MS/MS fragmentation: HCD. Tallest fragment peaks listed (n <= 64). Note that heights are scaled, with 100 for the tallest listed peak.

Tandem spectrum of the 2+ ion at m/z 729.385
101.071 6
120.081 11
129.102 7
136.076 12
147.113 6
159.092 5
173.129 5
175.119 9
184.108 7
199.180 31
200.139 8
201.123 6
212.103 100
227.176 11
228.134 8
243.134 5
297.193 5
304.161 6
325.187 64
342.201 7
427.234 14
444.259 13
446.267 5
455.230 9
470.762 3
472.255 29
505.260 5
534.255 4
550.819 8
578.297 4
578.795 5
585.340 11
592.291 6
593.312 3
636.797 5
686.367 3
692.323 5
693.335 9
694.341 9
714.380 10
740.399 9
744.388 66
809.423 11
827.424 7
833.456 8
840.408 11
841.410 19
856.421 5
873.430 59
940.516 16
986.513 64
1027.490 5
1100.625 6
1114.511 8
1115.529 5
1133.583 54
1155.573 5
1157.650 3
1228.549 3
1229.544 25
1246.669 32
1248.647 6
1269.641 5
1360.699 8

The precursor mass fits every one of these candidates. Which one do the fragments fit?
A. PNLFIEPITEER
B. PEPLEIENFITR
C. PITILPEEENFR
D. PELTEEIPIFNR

Best fit: A

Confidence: 0.99
Explained peaks: {"imm. F": 120.081, "y1": 175.119, "a2": 184.108, "int NL-CO": 200.139, "b2": 212.103, "int NL": 228.134, "int IE": 243.134, "a3": 297.193, "y2": 304.161, "b3": 325.187, "a4": 444.259, "b4-NH3": 455.230, "b4": 472.255, "y4": 534.255, "b5": 585.340, "b6": 714.380, "y6": 744.388, "y7": 873.430, "y8": 986.513, "y9": 1133.583, "y10": 1246.669, "y11": 1360.699}